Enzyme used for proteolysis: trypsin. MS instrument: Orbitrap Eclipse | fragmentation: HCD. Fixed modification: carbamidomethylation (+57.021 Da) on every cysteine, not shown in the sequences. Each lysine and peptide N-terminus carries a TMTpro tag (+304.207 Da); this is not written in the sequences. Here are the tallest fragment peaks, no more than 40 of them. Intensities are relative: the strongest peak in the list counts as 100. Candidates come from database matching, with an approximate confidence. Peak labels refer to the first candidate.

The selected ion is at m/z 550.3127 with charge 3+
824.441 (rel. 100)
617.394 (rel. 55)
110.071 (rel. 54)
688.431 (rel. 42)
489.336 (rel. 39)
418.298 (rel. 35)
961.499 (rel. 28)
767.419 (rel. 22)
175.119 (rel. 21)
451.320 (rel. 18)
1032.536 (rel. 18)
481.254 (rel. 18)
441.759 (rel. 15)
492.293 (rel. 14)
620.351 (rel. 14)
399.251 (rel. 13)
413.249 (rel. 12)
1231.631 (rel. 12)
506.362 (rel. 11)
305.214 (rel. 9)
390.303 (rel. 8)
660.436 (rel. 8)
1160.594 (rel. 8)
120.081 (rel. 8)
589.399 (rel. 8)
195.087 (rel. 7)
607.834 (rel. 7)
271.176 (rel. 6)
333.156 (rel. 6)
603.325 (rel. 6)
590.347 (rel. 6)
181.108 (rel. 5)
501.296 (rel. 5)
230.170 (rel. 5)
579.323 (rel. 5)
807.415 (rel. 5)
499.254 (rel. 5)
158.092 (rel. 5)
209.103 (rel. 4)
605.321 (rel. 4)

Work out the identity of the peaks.
175.12 y1 | 492.29 y4 | 620.35 y5 | 767.42 y6 | 824.44 y7 | 961.50 y8 | 481.25 y8^2 | 1032.54 y9 | 1160.59 y10 | 1231.63 y11 | 418.30 b1 | 489.34 b2 | 617.39 b3 | 688.43 b4 | 413.25 b5^2 | 441.76 b6^2 | 579.32 b8^2 | 607.83 b9^2 | 158.09 y1-NH3 | 271.18 y2-NH3 | 603.33 y5-NH3 | 807.42 y7-NH3 | 390.30 a1 | 589.40 a3 | 660.44 a4 | 181.11 internal AH-CO | 195.09 internal HG | 209.10 internal AH | 333.16 internal GFQ | 110.07 imm H | 120.08 imm F | 305.21 intact tag

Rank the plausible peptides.
LAQAHGFQGFLR
Confidence: 99%
Other candidates: nothing close

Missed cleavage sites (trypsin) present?
None present.

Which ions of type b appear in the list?
b1, b2, b3, b4, b5, b6, b8 and b9.

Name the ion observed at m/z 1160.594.
m/z 1160.594 represents y10, namely the last 10 residues (QAHGFQGFLR), charge 1+.